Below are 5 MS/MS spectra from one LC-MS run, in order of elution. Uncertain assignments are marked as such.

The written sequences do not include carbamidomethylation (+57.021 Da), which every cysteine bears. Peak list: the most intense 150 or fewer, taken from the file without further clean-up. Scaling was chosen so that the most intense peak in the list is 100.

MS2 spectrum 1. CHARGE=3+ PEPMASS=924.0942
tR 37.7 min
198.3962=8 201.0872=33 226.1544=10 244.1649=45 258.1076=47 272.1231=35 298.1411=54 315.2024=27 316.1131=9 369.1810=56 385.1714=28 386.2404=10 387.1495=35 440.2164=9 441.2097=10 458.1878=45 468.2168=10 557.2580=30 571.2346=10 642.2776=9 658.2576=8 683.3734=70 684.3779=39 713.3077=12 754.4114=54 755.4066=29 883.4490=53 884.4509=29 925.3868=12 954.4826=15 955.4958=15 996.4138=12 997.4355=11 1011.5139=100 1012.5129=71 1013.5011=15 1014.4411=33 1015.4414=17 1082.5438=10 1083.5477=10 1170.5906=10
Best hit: not identified

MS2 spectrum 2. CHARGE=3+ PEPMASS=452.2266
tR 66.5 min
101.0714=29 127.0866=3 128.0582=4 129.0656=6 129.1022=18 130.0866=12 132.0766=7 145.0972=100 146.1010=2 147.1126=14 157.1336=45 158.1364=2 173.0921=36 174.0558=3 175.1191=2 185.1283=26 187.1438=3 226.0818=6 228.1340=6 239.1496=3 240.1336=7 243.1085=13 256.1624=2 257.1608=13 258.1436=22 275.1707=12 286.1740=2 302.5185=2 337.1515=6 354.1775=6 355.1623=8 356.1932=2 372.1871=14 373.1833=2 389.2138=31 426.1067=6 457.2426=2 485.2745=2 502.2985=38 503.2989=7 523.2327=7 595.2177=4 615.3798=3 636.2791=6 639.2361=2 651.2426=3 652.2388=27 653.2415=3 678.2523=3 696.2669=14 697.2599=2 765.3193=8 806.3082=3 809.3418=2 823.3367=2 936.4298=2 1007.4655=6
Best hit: not identified

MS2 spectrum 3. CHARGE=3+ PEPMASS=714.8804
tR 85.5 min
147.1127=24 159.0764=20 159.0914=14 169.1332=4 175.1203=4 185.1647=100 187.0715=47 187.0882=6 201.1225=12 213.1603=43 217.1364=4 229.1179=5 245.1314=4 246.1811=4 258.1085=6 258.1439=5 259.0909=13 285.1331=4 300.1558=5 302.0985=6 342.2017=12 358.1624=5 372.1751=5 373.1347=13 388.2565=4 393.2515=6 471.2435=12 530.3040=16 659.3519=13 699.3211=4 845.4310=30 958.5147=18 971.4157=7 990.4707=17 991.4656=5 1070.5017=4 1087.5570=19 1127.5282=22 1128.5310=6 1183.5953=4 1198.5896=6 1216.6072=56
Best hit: none found
Part of the spectrum fits: ADADLMVWLHGDTAEELQK, 3+, precursor 714.68. Ions: y1 (147.1127), b2 (187.0715), b3 (258.1085), b4 (373.1347), y3 (388.2565), y9 (990.4707), y10 (1127.5282)

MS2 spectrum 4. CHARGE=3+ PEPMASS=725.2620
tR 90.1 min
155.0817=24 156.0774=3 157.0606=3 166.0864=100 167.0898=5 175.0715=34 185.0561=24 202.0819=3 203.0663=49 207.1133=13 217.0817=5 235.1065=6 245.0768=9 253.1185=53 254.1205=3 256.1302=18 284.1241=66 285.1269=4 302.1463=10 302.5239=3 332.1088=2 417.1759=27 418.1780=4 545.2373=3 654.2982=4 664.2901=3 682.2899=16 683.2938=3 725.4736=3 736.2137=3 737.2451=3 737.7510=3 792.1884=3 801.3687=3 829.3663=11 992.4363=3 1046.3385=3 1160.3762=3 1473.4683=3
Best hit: none found

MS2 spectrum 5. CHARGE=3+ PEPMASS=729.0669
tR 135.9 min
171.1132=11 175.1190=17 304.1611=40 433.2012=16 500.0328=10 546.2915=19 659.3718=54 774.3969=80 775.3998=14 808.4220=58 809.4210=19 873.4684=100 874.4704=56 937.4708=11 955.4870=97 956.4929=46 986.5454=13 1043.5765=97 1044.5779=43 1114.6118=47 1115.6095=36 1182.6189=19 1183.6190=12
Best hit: none found

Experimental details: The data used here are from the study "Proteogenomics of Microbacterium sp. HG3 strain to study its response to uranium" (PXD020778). The specimen is from Microbacterium sp. Proteins were separated by SDS-PAGE, gel bands were excised and digested with trypsin, and peptides were analysed by nanoLC-MS/MS with a 180-min gradient on a Q Exactive HF. The proteins had been digested by trypsin. Instrument of acquisition: Q Exactive HF.